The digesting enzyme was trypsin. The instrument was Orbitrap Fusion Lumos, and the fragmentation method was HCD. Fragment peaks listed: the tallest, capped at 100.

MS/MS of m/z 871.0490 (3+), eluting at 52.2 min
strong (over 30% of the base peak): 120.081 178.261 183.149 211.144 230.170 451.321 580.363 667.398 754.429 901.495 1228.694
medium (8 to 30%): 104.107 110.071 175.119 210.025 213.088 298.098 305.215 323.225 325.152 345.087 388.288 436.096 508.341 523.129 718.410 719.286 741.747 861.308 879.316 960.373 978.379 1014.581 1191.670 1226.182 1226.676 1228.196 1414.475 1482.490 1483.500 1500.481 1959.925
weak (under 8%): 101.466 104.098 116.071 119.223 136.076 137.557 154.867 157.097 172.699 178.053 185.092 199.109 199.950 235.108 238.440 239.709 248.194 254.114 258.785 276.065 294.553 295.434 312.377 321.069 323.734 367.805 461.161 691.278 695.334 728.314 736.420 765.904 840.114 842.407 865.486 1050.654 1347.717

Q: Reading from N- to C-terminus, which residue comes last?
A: K = lysine.

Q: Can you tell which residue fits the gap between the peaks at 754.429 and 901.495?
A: Gap of 147.066 observed, consistent with residue mass 147.068 for phenylalanine (F).

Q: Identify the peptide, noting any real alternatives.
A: {"ETGMYHC[+57.0215]VC[+57.0215]C[+57.0215]DSPLFSSEK[+304.2071]": "99%"}

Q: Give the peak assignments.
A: imm H (110.071) | imm F (120.081) | imm Y (136.076) | b2-H2O (213.088) | tag ion (305.215) | internal C[+57.0215]C[+57.0215]D (436.096) | y1 (451.321) | internal YHC[+57.0215] (461.161) | internal C[+57.0215]C[+57.0215]DS (523.129) | y2 (580.363) | y3 (667.398) | b6 (719.286) | y4-H2O (736.420) | b12-H2O 2+ (741.747) | y4 (754.429) | b7-H2O (861.308) | b7 (879.316) | y5 (901.495) | b8-H2O (960.373) | b8 (978.379) | y6 (1014.581) | b12-H2O (1482.490) | b12-H2O M+1 (1483.500)